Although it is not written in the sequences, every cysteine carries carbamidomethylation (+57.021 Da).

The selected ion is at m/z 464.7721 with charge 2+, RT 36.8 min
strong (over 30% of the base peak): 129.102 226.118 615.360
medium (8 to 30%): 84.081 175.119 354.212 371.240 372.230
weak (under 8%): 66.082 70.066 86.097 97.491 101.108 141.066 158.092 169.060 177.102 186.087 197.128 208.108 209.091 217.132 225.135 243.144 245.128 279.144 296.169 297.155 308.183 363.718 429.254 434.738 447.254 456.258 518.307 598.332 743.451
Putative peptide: ANKPFPVR
Probability correct: 0.99
Elemental formula: C43H69N13O10
Monoisotopic mass: 927.5290 Da
Intensity explained: 59%
From protein: X-ray repair cross-complementing protein 6 (Xrcc6, P23475)
Measured neutral mass: 927.530 Da
What each peak is:
y5	615.360
K-NH3 immonium	84.081
y1	175.119
y3	371.240
y3-NH3	354.212
y6 2+	372.230
y4	518.307
b3-NH3	297.155
NK internal	243.144
P immonium	70.066
b2	186.087
y6	743.451
y6-NH3 2+	363.718
b2-NH3	169.060
prec-NH3 2+	456.258
y5 2+	308.183
a2	158.092
PF internal	245.128
y5-NH3	598.332
b3-H2O	296.169
PF-CO internal	217.132
y7 2+	429.254
PV internal	197.128
K immonium	101.108

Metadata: The sample was prepared from Mus musculus. The sample: strain: Pkd1 flox/flox; Pax8rtTA; TetOCre; material: primary kidney cell culture; extract: anti-Anks3 immunoprecipitate, 75 kDa gel band. The proteins were cleaved with trypsin. The instrument was Q Exactive Plus.